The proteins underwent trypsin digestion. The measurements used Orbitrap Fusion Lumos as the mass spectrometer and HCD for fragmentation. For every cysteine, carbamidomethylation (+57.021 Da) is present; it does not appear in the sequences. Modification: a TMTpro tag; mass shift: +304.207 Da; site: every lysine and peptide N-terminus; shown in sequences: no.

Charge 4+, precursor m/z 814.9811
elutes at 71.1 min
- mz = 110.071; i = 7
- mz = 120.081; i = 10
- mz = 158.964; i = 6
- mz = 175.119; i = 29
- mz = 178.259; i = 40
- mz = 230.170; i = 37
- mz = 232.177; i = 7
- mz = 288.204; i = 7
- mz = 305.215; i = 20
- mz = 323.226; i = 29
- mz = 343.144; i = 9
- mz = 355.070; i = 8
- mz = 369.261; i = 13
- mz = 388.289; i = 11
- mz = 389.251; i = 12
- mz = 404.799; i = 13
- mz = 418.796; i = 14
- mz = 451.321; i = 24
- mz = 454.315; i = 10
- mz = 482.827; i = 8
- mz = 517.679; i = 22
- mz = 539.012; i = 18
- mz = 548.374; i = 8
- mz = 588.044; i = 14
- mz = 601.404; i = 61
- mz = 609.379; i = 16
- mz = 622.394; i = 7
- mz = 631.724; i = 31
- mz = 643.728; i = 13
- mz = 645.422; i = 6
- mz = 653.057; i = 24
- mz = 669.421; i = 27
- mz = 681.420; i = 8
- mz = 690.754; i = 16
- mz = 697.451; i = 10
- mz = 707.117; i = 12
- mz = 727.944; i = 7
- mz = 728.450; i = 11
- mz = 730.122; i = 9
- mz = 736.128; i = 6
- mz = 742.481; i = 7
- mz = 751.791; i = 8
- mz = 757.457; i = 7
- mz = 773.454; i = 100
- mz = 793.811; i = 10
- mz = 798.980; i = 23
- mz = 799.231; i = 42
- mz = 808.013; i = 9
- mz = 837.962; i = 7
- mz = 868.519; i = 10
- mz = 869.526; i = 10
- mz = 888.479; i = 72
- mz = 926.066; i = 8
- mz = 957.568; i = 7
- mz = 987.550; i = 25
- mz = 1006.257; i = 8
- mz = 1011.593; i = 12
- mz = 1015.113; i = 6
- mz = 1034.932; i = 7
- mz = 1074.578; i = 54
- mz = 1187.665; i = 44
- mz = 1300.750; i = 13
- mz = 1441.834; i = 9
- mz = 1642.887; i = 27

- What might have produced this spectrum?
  {"KVAGM[Oxidation]AKPNMIISVN[Deamidated]GDLVTIR": "99%"}

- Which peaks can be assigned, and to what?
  {"175.119": "y1", "288.204": "y2", "305.215": "tag ion", "343.144": "int(PNM)", "369.261": "b1^2+", "389.251": "y3", "418.796": "b2^2+", "454.315": "b3^2+", "482.827": "b4^2+", "539.012": "b7^3+", "601.404": "y5", "609.379": "b9^3+", "653.057": "b10^3+", "690.754": "b11^3+", "728.450": "b12^3+", "757.457": "b13^3+", "773.454": "y7", "798.980": "precursor-64^4+", "799.231": "precursor-64^4+ iso1", "808.013": "b7^2+", "888.479": "y8", "987.550": "y9", "1074.578": "y10", "1187.665": "y11", "1300.750": "y12", "1642.887": "y15"}